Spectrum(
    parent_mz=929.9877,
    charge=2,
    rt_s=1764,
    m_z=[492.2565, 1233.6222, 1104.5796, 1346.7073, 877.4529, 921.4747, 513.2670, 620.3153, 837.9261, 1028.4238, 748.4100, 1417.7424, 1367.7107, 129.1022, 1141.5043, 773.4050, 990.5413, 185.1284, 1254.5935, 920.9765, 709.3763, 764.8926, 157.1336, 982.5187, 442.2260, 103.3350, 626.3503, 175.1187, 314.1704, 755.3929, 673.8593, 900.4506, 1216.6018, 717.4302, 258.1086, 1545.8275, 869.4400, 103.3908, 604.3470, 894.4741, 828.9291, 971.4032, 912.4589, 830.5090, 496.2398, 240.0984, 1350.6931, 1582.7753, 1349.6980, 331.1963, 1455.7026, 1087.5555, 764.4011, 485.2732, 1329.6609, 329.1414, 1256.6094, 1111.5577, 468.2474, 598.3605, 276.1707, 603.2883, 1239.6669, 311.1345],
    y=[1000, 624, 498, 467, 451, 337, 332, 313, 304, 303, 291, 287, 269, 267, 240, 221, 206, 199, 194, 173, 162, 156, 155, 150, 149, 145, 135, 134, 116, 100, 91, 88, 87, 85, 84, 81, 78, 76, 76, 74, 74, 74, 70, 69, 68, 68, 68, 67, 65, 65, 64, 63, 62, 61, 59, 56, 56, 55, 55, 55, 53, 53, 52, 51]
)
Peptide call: ALEQALENIEKQPGYR
ID confidence: 99%
Modified residues: none; Formula: C81H131N23O27; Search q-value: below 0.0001; Organism: Akkermansia muciniphila; Observed mass: 1857.961 Da; Residues the ladder does not order: P13-Y15
Fragment ions: a2 = 157.1336, y1 = 175.1187, b2 = 185.1284, internal-EQ-18 = 240.0984, internal-EQ = 258.1086, b3 = 314.1704, b4 = 442.2260, a5 = 485.2732, y4 = 492.2565, b5-17 = 496.2398, b5 = 513.2670, y5-17 = 603.2883, y5 = 620.3153, b6 = 626.3503, y11^2 = 673.8593, y12^2 = 709.3763, y6 = 748.4100, b7 = 755.3929, y13-18^2 = 764.4011, y13-17^2 = 764.8926, y13^2 = 773.4050, y14^2 = 837.9261, b8 = 869.4400, y7 = 877.4529, y15^2 = 894.4741, prec-18^2 = 920.9765, prec-17^2 = 921.4747, b9 = 982.5187, y8 = 990.5413, y9-17 = 1087.5555, y9 = 1104.5796, b10 = 1111.5577, y10-17 = 1216.6018, y10 = 1233.6222, b11 = 1239.6669, y11 = 1346.7073, b12-18 = 1349.6980, b12-17 = 1350.6931, b12 = 1367.7107, y12 = 1417.7424
Likely also present: FKGASIILGGSNFGCGSSR, 2+, precursor 929.47. Ions: b2 = 276.1707, b6 = 604.3470, b7 = 717.4302, b8 = 830.5090, y10 = 971.4032, y11 = 1028.4238, y12 = 1141.5043, y13 = 1254.5935

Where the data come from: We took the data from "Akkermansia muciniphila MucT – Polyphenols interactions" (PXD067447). This sample is of Akkermansia muciniphila ATCC BAA-835 origin. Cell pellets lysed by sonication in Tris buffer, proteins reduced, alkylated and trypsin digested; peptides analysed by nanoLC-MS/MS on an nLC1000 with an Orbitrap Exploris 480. Sample details: strain: MucT (ATCC BAA-835); material: cells; medium: basal medium; treatment: vehicle control; time: 21 h. The sample was digested using trypsin. Acquired on Orbitrap Exploris 480 with HCD.